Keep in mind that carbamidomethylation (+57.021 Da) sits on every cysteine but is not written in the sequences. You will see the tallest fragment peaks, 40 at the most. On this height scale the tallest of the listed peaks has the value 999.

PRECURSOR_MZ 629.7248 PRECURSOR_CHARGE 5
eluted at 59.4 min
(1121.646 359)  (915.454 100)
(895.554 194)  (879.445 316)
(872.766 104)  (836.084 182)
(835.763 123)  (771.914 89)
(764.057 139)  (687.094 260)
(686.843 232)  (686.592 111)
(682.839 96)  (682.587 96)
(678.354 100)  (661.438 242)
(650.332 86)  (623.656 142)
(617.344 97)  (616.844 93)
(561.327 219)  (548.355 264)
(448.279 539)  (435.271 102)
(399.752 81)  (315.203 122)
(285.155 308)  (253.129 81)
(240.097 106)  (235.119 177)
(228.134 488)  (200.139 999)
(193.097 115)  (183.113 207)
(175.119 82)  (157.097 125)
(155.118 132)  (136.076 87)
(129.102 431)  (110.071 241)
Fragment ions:
| m/z | ion |
|---|---|
| 110.071 | imm. H |
| 129.102 | int GV-CO |
| 136.076 | imm. Y |
| 157.097 | int GV |
| 175.119 | y1 |
| 200.139 | a2 |
| 228.134 | b2 |
| 235.119 | int PH |
| 285.155 | b3 |
| 399.752 | y6++ |
| 435.271 | y3 |
| 448.279 | y7++ |
| 548.355 | y4 |
| 561.327 | y9++ |
| 616.844 | y10-H2O++ |
| 617.344 | y10-H2O++ M+1 |
| 661.438 | y5 |
| 764.057 | y18+++ |
| 895.554 | y7 |
| 1121.646 | y9 |
Best match: NLGVQQSQGWVHYM[Oxidation]IHEPEPHILLFR
Conf.: 90%
Modified residues: oxidation on M14; Formula: C144H214N40O38S; Theoretical neutral mass: 3143.5763 Da; Mass error: +3.6 ppm; Explained intensity: 65%; Cleavages seen: 10 of 25; Measured neutral mass: 3143.588 Da; Residues whose order the peaks leave open: N1-L2, V4-Q8, G9-E17, P18-E19, L24-F25

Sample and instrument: The sample derives from Homo sapiens. Enzymatic digestion was performed using trypsin. Fragmented using HCD.